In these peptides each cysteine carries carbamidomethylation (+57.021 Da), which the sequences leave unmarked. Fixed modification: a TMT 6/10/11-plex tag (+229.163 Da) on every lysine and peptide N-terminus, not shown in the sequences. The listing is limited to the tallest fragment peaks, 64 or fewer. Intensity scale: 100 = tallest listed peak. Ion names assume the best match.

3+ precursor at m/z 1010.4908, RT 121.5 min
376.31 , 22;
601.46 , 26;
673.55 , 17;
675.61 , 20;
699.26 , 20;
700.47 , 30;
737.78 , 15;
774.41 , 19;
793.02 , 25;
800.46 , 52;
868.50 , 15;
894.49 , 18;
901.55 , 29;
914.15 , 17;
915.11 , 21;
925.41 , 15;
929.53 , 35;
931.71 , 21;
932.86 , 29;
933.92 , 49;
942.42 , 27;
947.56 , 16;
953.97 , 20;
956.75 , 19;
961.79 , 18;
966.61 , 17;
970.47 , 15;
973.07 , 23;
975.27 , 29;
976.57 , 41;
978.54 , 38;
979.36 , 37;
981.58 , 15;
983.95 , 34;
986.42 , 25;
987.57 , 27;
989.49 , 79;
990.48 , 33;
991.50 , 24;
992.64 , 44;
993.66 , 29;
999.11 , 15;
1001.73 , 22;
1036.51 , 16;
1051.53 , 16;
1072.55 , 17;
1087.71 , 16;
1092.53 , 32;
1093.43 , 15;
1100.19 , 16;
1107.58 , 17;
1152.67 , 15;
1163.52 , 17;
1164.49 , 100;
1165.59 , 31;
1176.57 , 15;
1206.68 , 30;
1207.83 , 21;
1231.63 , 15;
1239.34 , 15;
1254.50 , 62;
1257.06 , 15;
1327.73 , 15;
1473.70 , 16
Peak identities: {"376.31": "y1 +K", "800.46": "y4 +NYM[+15.9949]", "929.53": "y5 +E", "1092.53": "y6 +Y", "1036.51": "b8", "1164.49": "b9 +Q", "1473.70": "b12 +PLV", "737.78": "b12^2", "868.50": "b14^2 +FD", "1254.50": "b20^2", "933.92": "b15^2 or y13^2", "1163.52": "y7 or y17^2", "1327.73": "b21^2 or y20-H2O^2", "1093.43": "y6 M+1", "1165.59": "b9 M+1"}
First choice: GAQAM[+15.9949]QFGQPLVFDMAYENYM[+15.9949]K
Assignment confidence: highly likely, 90%
Could also be: n/a
Elemental formula: C130[13C]8H207N29[15N]2O39S3
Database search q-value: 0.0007
Protein match: tRNA methyltransferase 10 homolog C (TRMT10C, Q7L0Y3)
Protein's organism: Homo sapiens
Measured neutral mass: 3028.451 Da
Order not fixed by the main ion series: G1-G8, P10-V12, F13-D14, M15-A16, N19-Y20

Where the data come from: Biological source: Homo sapiens. Sample conditions: fraction: 18. Proteolysis: trypsin. Spectra were acquired by CID fragmentation; the instrument was Orbitrap Fusion Lumos. Fragment masses are of low resolution, good to about 0.5 m/z.